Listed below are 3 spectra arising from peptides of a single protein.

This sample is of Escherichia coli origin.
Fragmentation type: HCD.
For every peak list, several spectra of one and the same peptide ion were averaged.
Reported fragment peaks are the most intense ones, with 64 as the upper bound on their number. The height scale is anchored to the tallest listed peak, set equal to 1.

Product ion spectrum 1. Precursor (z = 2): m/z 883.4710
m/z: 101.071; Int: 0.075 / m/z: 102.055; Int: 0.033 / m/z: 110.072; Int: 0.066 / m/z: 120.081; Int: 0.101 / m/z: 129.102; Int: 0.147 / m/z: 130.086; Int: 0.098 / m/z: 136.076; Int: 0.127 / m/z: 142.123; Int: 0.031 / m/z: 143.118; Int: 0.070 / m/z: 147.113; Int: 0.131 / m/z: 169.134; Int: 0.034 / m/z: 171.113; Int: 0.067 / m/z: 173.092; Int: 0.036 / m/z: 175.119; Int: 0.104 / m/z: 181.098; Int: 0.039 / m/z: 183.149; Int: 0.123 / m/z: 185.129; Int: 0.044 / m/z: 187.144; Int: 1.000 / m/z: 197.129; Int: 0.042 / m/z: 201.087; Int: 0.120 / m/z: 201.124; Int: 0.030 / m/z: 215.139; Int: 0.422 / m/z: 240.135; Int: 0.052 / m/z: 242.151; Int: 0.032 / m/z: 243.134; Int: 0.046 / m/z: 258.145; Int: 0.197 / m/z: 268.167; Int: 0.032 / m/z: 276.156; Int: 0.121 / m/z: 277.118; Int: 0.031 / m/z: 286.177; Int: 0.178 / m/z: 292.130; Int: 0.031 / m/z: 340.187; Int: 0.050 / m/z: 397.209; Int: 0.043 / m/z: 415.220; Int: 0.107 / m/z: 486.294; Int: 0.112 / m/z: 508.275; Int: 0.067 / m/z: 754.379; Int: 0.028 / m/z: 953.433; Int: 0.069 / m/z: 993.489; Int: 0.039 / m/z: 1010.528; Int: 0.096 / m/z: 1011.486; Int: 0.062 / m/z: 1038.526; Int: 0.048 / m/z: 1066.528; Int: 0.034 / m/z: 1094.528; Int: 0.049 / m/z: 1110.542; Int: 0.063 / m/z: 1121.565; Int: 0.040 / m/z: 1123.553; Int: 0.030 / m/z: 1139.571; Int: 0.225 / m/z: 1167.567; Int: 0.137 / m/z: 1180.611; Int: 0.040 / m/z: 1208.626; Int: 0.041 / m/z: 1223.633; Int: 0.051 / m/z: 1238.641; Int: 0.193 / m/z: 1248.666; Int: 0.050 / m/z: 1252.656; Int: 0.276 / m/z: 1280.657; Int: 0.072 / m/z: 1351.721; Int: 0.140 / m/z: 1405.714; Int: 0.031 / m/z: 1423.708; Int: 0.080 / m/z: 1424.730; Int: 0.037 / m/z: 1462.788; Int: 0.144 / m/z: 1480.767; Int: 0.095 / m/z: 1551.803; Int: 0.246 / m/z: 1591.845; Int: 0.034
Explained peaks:
  147.113 y1
  508.275 y4
  1010.528 y8
  1139.571 y9
  1238.641 y10
  1351.721 y11
  1480.767 y12
  1551.803 y13
  215.139 b2
  286.177 b3
  415.220 b4
  129.102 y1-H2O
  130.086 y1-NH3
  1121.565 y9-H2O
  197.129 b2-H2O
  268.167 b3-H2O
  397.209 b4-H2O
  187.144 a2
  173.092 internal-AE-CO
  185.129 internal-IA
  201.087 internal-AE
  243.134 internal-EL
  101.071 imm. Q
  102.055 imm. E
  120.081 imm. F
Possible sequences:
- TIAELVEQFNLPIEK with a sodium ion in place of a proton (+21.982 Da) (unlocalised) (almost certain, 99%)

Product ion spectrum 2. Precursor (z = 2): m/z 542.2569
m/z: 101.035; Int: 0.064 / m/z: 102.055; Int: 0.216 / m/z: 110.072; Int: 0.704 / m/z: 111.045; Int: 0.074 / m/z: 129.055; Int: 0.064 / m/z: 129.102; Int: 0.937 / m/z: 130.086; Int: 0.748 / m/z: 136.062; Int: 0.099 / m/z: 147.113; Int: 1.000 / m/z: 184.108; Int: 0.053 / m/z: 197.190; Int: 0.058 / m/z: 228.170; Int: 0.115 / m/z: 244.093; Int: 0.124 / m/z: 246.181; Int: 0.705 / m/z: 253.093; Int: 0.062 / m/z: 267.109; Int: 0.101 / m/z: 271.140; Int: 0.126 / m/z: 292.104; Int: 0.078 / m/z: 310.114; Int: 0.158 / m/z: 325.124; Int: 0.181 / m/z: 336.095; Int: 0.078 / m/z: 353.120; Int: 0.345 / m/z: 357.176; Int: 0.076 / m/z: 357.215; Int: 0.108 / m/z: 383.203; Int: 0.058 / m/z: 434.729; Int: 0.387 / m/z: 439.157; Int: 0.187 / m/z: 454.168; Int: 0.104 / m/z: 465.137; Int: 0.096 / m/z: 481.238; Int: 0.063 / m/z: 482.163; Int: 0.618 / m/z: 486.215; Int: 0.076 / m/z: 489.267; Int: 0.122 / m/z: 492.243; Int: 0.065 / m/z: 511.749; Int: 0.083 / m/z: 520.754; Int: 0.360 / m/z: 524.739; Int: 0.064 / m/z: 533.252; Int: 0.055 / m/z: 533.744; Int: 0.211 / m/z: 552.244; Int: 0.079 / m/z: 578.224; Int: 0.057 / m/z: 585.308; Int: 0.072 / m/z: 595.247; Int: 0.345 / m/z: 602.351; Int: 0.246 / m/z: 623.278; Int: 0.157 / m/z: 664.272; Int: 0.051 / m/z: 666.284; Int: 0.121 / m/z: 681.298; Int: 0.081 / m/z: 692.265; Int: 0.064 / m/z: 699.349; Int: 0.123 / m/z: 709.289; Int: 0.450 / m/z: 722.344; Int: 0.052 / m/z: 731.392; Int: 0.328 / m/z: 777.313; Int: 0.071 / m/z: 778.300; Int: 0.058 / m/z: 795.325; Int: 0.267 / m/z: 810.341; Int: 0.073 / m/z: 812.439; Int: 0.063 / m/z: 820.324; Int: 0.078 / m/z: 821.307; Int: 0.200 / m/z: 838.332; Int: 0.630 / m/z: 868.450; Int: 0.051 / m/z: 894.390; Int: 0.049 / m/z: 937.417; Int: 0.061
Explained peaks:
  147.113 y1
  246.181 y2
  489.267 y4
  602.351 y5
  731.392 y6
  868.450 y7
  434.729 y7++
  492.243 y8++
  101.035 b1
  353.120 b3
  482.163 b4
  595.247 b5
  709.289 b6
  838.332 b7
  129.102 y1-H2O
  130.086 y1-NH3
  228.170 y2-H2O
  357.215 y3-H2O
  692.265 b6-NH3
  820.324 b7-H2O
  821.307 b7-NH3
  325.124 a3
  454.168 a4
  681.298 a6
  810.341 a7
  533.252 p-H2O++
  533.744 p-NH3++
  244.093 internal-NE
  253.093 internal-DH
  267.109 internal-HE
  357.176 internal-ELN
  486.215 internal-ELNE
  102.055 imm. E
  110.072 imm. H
Possible sequences:
- [Carbamyl]-GDHELNEVK (almost certain, 99%)

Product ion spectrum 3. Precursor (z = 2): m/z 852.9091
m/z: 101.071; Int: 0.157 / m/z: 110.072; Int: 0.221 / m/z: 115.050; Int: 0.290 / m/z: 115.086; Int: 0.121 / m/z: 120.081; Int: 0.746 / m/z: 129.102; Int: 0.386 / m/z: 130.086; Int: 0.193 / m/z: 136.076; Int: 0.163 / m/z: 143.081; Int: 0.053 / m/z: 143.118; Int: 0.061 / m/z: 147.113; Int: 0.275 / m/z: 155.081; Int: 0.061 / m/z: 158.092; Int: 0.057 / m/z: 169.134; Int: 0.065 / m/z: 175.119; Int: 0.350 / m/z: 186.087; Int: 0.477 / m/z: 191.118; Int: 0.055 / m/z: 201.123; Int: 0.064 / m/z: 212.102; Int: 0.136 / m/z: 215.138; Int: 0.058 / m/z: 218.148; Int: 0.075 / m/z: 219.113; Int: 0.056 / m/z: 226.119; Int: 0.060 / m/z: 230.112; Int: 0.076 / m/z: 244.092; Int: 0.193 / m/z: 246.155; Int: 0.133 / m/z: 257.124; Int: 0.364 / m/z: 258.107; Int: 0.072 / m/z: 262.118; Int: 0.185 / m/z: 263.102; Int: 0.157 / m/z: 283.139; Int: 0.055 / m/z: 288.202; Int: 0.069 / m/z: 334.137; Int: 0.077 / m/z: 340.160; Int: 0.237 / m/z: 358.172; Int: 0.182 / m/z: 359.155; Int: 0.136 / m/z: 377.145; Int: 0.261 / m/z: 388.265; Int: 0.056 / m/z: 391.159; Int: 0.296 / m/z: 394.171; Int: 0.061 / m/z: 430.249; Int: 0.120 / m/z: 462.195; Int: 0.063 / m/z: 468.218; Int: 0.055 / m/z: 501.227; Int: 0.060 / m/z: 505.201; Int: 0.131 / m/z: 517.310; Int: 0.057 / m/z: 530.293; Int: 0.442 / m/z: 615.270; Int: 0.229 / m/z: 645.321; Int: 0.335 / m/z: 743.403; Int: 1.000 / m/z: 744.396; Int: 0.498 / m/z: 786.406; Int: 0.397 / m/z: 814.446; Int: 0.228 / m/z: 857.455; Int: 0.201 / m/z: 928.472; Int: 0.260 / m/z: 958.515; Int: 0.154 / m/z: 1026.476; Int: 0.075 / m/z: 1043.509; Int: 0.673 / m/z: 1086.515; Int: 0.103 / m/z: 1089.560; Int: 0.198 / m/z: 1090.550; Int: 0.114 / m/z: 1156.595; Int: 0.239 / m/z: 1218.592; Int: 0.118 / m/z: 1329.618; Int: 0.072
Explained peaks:
  147.113 y1
  218.148 y2
  530.293 y5
  645.321 y6
  744.396 y7
  857.455 y8
  958.515 y9
  1089.560 y10
  143.081 b2
  129.102 y1-H2O
  130.086 y1-NH3
  201.123 y2-NH3
  115.086 a2
  283.139 internal-PNA
  101.071 imm. Q
  1090.550 y10 iso1
Possible sequences:
- AAATQE[Carboxy]MTLVDTPNAK (almost certain, 99%)

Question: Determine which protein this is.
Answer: Proline--tRNA ligase (proS, P16659).

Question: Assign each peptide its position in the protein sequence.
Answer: AAATQEMTLVDTPNAK (246-261), TIAELVEQFNLPIEK (262-276), GDHELNEVK (300-308).

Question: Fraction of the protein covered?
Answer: Coverage = 40/572 residues = 7%.